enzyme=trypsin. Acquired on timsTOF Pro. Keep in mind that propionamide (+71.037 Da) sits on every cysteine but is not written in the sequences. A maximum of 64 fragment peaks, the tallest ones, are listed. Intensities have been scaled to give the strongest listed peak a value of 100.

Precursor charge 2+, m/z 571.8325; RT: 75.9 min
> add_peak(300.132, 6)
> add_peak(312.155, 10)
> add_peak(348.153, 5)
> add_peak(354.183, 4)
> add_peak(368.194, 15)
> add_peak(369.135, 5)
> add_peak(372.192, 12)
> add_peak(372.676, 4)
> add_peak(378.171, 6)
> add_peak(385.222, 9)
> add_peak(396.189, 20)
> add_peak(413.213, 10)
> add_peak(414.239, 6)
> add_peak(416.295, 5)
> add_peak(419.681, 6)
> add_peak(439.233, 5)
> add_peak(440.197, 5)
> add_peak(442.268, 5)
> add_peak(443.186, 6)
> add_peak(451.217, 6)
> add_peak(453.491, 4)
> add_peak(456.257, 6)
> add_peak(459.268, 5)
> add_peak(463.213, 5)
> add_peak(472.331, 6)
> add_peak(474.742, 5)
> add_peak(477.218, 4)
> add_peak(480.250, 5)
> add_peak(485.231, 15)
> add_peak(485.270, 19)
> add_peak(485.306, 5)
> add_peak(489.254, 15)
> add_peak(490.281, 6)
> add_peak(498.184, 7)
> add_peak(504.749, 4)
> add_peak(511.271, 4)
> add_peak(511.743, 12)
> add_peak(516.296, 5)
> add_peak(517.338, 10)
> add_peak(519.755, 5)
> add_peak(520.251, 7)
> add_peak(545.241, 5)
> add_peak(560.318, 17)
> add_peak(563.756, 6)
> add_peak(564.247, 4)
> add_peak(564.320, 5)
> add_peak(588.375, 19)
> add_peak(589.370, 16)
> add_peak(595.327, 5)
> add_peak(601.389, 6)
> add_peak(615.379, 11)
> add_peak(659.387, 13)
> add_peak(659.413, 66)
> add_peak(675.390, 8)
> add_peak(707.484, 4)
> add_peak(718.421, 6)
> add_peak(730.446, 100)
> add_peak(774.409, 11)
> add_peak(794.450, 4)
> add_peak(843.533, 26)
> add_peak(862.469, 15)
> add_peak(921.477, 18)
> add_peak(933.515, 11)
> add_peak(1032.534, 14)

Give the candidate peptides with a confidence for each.
GAGNIAAATGLVK
Probability: 0.99
Other possibilities: none

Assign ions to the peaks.
300.132 b4 | 385.222 a5 | 396.189 b5-NH3 | 413.213 b5 | 517.338 y5 | 588.375 y6 | 659.413 y7 | 730.446 y8 | 843.533 y9

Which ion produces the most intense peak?
The peak at m/z 730.446 belongs to y8, i.e. the last 8 residues (AAATGLVK), charge 1+.

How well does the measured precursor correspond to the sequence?
Expected m/z 571.8300; deviation +4.3 ppm.